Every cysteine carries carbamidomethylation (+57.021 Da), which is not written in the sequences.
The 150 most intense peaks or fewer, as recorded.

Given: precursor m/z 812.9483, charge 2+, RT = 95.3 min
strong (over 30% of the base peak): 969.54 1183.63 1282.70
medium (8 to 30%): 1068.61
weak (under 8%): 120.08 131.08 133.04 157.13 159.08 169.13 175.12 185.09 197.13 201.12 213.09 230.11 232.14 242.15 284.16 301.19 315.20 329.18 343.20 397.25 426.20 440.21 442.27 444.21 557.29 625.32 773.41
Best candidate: TGAIVDVPVGEELLGR
Reliability: fairly confident, 90%
Modifications: none | Elemental formula: C71H121N19O24 | Calculated mass: 1623.8832 Da | Mass error: -0.7 ppm | Bond coverage: 9 of 15 | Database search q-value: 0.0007 | From protein: ATP synthase F(1) complex subunit alpha, mitochondrial (ATP5F1A, P25705) | Residues: 134-149 | Stretches of unproven order: T1-G2, P8-V9, G10-L14
Peak assignments:
| m/z | ion |
|---|---|
| 131.08 | a(2) |
| 159.08 | b(2) |
| 169.13 | internal-VP-28 |
| 175.12 | y(1) |
| 197.13 | internal-VP |
| 230.11 | b(3) |
| 232.14 | y(2) |
| 242.15 | internal-GAI |
| 315.20 | a(4) |
| 343.20 | b(4) |
| 442.27 | b(5) |
| 557.29 | b(6) |
| 625.32 | internal-PVGEEL |
| 773.41 | y(7) |
| 969.54 | y(9) |
| 1068.61 | y(10) |
| 1183.63 | y(11) |
| 1282.70 | y(12) |

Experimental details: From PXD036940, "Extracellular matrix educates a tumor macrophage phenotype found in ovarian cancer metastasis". The material is from Homo sapiens. The sample: clinical group: ovarian cancer metastasis; extract: ECM enrichment, urea solubilization, trypsin digest. The peptides result from digestion with trypsin. Acquisition was done on Q Exactive.